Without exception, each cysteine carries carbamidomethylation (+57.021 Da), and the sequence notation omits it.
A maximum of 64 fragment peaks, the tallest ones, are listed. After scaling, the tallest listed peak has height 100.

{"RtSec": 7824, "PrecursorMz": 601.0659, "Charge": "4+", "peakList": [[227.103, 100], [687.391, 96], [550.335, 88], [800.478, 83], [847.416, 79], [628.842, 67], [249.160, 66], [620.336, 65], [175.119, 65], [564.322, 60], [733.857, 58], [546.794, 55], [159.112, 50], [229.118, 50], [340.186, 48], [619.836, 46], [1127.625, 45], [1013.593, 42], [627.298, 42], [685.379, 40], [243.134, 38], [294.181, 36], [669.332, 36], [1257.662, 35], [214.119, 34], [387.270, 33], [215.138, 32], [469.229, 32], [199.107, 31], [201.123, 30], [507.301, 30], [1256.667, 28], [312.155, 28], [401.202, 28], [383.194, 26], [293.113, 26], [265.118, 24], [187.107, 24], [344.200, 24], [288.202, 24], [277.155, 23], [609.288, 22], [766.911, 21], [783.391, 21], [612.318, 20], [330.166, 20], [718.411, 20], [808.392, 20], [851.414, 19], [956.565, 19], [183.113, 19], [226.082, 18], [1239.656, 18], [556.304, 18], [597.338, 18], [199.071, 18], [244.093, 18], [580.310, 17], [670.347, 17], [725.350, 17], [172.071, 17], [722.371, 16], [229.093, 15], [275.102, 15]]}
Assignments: {"NG internal": 172.071, "y1": 175.119, "PE-CO internal": 199.107, "a2": 201.123, "GGV internal": 214.119, "EI-CO internal": 215.138, "EN-H2O internal": 226.082, "PE internal": 227.103, "NGG internal": 229.093, "b2": 229.118, "EI internal": 243.134, "EN internal": 244.093, "YI-CO internal": 249.160, "EY-CO internal": 265.118, "EY-H2O internal": 275.102, "YI internal": 277.155, "y2": 288.202, "EY internal": 293.113, "b3-H2O": 312.155, "b3": 330.166, "PEI internal": 340.186, "y5^2": 344.200, "b4-H2O": 383.194, "y3": 387.270, "b4": 401.202, "PEIE internal": 469.229, "y9^2": 507.301, "y4": 550.335, "y10^2": 564.322, "b6-H2O": 609.288, "y11-H2O^2": 619.836, "y11-H2O^2+i": 620.336, "b6": 627.298, "y11^2": 628.842, "y12^2": 685.379, "y5": 687.391, "b7-H2O": 722.371, "y13^2": 766.911, "y6": 800.478, "b8-H2O": 851.414, "y8": 956.565, "y9": 1013.593, "y10": 1127.625, "y11-NH3": 1239.656, "y11": 1256.667, "y11+i": 1257.662}
Top candidate: IDTAPEIEYIENGGVLHYVLR (confident)
Modifications: none
Chemical formula: C109H169N27O34
Calculated monoisotopic mass: 2400.2325 Da
Explained intensity: 76%
Bond coverage: 16 of 20
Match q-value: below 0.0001
Taxon: Ruegeria pomeroyi
Precursor neutral mass: 2400.234 Da

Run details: Species listed for the study: Alteromonas macleodii and Ruegeria pomeroyi DSS-3. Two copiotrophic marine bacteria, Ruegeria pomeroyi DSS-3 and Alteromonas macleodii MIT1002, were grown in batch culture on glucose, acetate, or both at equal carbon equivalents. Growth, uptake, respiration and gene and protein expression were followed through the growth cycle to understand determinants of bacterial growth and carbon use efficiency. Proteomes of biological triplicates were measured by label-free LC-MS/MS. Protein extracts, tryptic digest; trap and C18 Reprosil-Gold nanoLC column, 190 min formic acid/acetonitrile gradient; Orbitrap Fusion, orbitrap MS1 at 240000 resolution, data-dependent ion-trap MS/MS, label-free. The sample: strain: DSS-3; material: cells; medium: acetate. Cleaved with trypsin. Which instrument? Orbitrap Fusion.